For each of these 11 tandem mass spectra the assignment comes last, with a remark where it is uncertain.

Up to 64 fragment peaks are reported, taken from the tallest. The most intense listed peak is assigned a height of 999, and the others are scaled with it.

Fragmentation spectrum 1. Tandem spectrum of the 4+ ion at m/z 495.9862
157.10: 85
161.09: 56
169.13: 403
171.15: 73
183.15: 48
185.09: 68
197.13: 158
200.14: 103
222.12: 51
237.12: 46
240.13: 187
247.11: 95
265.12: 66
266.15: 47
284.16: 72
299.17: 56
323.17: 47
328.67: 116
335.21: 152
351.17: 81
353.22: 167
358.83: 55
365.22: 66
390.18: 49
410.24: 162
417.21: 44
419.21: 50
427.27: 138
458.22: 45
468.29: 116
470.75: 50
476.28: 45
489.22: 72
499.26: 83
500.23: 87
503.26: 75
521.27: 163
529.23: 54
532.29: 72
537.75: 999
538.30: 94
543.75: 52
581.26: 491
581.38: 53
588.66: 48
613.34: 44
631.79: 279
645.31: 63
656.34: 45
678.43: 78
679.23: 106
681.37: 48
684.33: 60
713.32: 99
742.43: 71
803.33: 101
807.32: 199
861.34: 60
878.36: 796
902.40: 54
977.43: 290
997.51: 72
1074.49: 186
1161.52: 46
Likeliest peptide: no reliable match

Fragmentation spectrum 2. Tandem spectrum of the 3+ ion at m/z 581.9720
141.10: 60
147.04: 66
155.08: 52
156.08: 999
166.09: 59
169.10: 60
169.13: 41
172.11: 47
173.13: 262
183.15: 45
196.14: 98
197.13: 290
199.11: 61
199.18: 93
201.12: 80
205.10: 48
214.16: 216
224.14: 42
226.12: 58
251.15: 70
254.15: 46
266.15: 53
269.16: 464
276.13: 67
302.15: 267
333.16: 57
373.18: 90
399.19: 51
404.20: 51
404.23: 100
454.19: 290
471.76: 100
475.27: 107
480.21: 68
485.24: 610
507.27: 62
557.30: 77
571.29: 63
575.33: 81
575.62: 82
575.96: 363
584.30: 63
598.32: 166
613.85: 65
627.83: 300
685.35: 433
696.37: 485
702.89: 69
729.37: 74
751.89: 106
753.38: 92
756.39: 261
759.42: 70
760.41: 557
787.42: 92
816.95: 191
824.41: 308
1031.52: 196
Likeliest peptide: QLDDLKGAFASLSELH 99%
Annotated peaks:
141.10: 60 ?
147.04: 66 ?
155.08: 52 ?
156.08: 999 y1
166.09: 59 ?
169.10: 60 ?
169.13: 41 ?
172.11: 47 ?
173.13: 262 int SL-28
183.15: 45 ?
196.14: 98 ?
197.13: 290 ?
199.11: 61 ?
199.18: 93 ?
201.12: 80 int SL
205.10: 48 ?
214.16: 216 a2
224.14: 42 b2-18
226.12: 58 ?
251.15: 70 y2-18
254.15: 46 ?
266.15: 53 ?
269.16: 464 y2
276.13: 67 int GAF
302.15: 267 ?
333.16: 57 ?
373.18: 90 ?
399.19: 51 ?
404.20: 51 ?
404.23: 100 int KGAF
454.19: 290 b4-18
471.76: 100 ?
475.27: 107 ?
480.21: 68 ?
485.24: 610 y4
507.27: 62 ?
557.30: 77 ?
571.29: 63 ?
575.33: 81 ?
575.62: 82 ?
575.96: 363 precursor-18^3+
584.30: 63 ?
598.32: 166 y5
613.85: 65 ?
627.83: 300 ?
685.35: 433 y6
696.37: 485 ?
702.89: 69 ?
729.37: 74 b14-18^2+
751.89: 106 y14^2+
753.38: 92 b7-17
756.39: 261 y7
759.42: 70 ?
760.41: 557 ?
787.42: 92 ?
816.95: 191 ?
824.41: 308 b8-17
1031.52: 196 y10

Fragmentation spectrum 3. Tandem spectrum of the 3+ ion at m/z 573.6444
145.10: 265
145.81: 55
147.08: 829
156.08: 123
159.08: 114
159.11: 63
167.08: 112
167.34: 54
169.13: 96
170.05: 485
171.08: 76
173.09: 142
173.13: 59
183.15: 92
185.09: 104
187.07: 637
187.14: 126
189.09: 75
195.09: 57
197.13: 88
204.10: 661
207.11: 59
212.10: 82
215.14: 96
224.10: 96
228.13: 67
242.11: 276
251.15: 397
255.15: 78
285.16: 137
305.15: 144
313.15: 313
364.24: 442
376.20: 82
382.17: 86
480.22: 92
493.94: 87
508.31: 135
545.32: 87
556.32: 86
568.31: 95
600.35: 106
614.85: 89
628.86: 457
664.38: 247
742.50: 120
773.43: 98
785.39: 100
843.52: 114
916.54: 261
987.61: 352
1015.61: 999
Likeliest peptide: no reliable match

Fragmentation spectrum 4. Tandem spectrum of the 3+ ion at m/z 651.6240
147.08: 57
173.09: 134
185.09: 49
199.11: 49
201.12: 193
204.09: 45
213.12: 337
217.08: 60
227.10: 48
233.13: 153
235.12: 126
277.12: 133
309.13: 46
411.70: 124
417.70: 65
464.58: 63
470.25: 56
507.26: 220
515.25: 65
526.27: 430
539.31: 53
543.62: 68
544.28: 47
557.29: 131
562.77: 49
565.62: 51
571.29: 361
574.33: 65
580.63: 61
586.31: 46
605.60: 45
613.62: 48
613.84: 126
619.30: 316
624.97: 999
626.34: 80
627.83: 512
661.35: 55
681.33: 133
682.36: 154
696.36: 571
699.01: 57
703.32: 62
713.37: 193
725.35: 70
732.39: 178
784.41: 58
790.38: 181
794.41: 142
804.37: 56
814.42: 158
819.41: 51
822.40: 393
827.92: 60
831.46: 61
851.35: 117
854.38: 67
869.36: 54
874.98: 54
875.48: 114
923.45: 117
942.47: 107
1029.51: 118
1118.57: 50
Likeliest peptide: no reliable match

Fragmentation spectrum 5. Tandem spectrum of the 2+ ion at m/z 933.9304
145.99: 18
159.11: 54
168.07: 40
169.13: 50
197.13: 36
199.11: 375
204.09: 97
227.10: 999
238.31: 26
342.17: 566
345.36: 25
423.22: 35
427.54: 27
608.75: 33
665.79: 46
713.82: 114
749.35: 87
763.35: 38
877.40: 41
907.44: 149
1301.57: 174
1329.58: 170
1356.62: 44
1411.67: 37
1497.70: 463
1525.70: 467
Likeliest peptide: unassigned

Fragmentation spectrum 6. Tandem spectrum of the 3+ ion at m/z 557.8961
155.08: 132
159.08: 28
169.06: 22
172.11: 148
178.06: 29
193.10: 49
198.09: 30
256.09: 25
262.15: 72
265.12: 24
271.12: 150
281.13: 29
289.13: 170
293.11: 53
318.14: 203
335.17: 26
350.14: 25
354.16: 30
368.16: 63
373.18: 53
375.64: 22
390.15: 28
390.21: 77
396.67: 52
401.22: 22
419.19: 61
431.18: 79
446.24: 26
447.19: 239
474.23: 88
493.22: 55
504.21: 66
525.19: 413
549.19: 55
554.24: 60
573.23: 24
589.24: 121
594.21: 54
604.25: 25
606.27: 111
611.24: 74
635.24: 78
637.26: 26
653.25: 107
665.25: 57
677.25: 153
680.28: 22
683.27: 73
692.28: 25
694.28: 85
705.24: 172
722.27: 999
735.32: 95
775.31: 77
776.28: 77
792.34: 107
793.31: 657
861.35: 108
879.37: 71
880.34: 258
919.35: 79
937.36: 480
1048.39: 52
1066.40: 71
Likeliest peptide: GEDEAPGHSGLC[Carbamidomethyl]EAWG 60%
Annotated peaks:
155.08: 132 ?
159.08: 28 a2
169.06: 22 b2-18
172.11: 148 ?
178.06: 29 ?
193.10: 49 ?
198.09: 30 ?
256.09: 25 ?
262.15: 72 ?
265.12: 24 ?
271.12: 150 ?
281.13: 29 ?
289.13: 170 ?
293.11: 53 ?
318.14: 203 ?
335.17: 26 ?
350.14: 25 ?
354.16: 30 ?
368.16: 63 ?
373.18: 53 ?
375.64: 22 ?
390.15: 28 ?
390.21: 77 ?
396.67: 52 ?
401.22: 22 ?
419.19: 61 ?
431.18: 79 ?
446.24: 26 ?
447.19: 239 ?
474.23: 88 ?
493.22: 55 ?
504.21: 66 ?
525.19: 413 ?
549.19: 55 ?
554.24: 60 ?
573.23: 24 ?
589.24: 121 ?
594.21: 54 ?
604.25: 25 ?
606.27: 111 ?
611.24: 74 ?
635.24: 78 ?
637.26: 26 ?
653.25: 107 ?
665.25: 57 ?
677.25: 153 ?
680.28: 22 ?
683.27: 73 ?
692.28: 25 ?
694.28: 85 ?
705.24: 172 ?
722.27: 999 ?
735.32: 95 y6
775.31: 77 b8-18
776.28: 77 ?
792.34: 107 y7
793.31: 657 b8
861.35: 108 y8-18
879.37: 71 y8
880.34: 258 b9
919.35: 79 b10-18
937.36: 480 b10
1048.39: 52 ?
1066.40: 71 ?

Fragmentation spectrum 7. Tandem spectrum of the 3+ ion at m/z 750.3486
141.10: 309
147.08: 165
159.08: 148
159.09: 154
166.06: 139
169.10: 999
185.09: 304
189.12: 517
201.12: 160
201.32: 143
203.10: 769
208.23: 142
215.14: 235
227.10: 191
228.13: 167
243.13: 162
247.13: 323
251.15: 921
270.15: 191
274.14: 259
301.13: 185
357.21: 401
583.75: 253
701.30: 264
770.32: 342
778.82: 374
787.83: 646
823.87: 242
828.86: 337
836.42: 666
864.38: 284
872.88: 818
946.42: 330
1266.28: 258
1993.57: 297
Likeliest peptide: unknown

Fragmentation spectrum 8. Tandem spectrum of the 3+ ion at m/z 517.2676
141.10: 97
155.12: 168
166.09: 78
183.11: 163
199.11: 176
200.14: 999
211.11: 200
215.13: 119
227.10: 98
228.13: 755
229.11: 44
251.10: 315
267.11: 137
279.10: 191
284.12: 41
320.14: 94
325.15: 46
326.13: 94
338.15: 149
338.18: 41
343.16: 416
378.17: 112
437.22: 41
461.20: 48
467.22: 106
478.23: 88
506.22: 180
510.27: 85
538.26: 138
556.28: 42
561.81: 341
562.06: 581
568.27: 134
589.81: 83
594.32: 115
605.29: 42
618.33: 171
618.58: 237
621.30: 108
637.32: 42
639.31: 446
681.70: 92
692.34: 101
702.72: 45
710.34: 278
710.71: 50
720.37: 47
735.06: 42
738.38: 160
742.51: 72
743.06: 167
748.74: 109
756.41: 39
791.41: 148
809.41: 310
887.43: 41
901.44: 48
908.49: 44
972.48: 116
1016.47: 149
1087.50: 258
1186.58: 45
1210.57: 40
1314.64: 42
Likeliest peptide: no peptide assigned

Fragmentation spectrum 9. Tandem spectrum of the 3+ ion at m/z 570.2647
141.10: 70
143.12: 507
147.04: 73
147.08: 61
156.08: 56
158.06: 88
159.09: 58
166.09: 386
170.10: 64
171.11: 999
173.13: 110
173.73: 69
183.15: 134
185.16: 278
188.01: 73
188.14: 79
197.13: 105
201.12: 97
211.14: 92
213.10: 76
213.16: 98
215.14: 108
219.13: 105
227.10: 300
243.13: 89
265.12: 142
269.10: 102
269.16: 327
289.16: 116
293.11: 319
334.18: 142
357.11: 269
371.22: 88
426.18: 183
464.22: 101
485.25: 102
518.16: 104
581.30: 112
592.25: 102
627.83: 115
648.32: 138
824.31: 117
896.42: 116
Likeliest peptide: none found

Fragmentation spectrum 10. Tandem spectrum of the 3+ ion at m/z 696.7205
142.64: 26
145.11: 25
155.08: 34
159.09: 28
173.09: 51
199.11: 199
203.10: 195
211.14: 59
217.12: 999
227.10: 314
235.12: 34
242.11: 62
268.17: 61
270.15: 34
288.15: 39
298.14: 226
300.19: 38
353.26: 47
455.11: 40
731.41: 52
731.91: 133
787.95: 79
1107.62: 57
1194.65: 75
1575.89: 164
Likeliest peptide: KYGEQKLFISPGLLPEAPT 90%
Annotated peaks:
142.64: 26 ?
145.11: 25 ?
155.08: 34 int PG
159.09: 28 ?
173.09: 51 ?
199.11: 199 y2-18
203.10: 195 ?
211.14: 59 int LP
217.12: 999 y2
227.10: 314 int PE
235.12: 34 ?
242.11: 62 int SPG
268.17: 61 int PGL
270.15: 34 y3-18
288.15: 39 y3
298.14: 226 int PEA
300.19: 38 ?
353.26: 47 ?
455.11: 40 ?
731.41: 52 b13^2+
731.91: 133 ?
787.95: 79 b14^2+
1107.62: 57 b9
1194.65: 75 b10
1575.89: 164 ?

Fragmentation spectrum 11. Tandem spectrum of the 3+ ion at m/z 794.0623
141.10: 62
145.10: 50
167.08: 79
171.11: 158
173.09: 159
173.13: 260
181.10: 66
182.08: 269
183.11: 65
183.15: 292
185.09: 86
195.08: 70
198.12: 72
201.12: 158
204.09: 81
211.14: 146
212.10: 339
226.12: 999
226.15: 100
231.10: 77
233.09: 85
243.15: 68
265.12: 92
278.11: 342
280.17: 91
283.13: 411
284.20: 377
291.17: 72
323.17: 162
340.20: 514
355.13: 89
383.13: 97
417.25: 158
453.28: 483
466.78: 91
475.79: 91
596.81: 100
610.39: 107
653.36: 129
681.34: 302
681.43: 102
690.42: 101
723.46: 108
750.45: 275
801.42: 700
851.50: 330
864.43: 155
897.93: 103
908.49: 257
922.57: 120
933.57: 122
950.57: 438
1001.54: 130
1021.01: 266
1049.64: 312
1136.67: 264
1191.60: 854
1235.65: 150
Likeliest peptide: unknown

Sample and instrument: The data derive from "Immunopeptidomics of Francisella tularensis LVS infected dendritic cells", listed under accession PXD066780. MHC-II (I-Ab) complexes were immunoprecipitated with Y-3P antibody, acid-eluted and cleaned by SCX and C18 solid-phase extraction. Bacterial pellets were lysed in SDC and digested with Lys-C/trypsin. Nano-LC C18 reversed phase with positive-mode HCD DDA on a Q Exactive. The peptides were measured without protease digestion. Mass spectrometer used: Q Exactive.